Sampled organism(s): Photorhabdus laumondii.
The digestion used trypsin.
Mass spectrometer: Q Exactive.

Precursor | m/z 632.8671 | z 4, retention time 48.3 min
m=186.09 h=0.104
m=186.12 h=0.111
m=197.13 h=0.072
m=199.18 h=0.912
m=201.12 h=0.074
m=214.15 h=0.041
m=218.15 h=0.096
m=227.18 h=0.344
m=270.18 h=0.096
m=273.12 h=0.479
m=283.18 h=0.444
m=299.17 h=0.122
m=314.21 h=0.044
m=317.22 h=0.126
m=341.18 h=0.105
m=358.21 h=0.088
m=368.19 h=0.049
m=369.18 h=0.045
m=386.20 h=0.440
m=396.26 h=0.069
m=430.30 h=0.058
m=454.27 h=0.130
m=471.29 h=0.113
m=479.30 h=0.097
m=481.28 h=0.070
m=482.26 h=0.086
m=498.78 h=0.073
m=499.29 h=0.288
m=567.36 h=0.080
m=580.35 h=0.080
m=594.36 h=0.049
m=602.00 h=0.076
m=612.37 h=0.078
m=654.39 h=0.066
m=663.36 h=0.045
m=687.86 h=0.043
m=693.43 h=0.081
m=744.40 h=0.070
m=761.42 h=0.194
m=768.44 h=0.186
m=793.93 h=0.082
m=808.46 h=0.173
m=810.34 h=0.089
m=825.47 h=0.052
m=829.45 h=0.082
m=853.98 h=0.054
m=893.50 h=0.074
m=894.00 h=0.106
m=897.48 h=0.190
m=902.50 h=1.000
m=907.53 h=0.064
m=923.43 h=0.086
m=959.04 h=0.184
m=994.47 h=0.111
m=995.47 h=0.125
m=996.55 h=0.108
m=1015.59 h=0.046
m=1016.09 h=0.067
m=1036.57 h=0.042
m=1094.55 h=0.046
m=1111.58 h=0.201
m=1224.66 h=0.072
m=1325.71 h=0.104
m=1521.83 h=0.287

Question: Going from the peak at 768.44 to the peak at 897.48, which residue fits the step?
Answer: Measured gap 129.04 versus residue mass 129.04: a match to glutamate (E).

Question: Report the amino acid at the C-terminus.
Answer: The residue is lysine (K).

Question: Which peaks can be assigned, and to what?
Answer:
  186.09 int GQ
  186.12 int GK
  197.13 int PV
  199.18 a2
  201.12 y2-NH3
  218.15 y2
  227.18 b2
  273.12 int SGQ
  283.18 int PGK
  299.17 int GQL
  314.21 b3
  317.22 y3
  386.20 int LSGQ
  396.26 int LPGK
  430.30 y4
  471.29 a5
  479.30 int PGKPV
  481.28 b5-H2O
  482.26 b5-NH3
  498.78 y9²⁺
  499.29 b5
  567.36 y5
  580.35 int PGKPVT
  594.36 b6-H2O
  602.00 y17³⁺
  612.37 b6
  654.39 y6
  663.36 y12²⁺
  761.42 y14²⁺
  768.44 y7
  825.47 y15²⁺
  853.98 y16²⁺
  893.50 y17-H2O²⁺
  894.00 y17-NH3²⁺
  897.48 y8
  902.50 y17²⁺
  959.04 y18²⁺
  996.55 y9
  1015.59 y19²⁺
  1016.09 y19²⁺ 13C
  1094.55 y10-NH3
  1111.58 y10
  1224.66 y11
  1325.71 y12
  1521.83 y14

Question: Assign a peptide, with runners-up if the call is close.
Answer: ILSGQLLPGKPVTLDVENSHIVAK
Est. probability: 0.99
Lower-ranked matches: -

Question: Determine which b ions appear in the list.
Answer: b2, b3, b5 and b6.

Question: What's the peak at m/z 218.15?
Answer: m/z 218.15 is assigned as y2, that is, the last 2 residues (AK), charge 1+.

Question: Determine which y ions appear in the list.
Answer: y2, y3, y4, y5, y6, y7, y8, y9, y10, y11, y12, y14, y15, y16, y17, y18 and y19.

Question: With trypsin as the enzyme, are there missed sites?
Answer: The peptide contains none.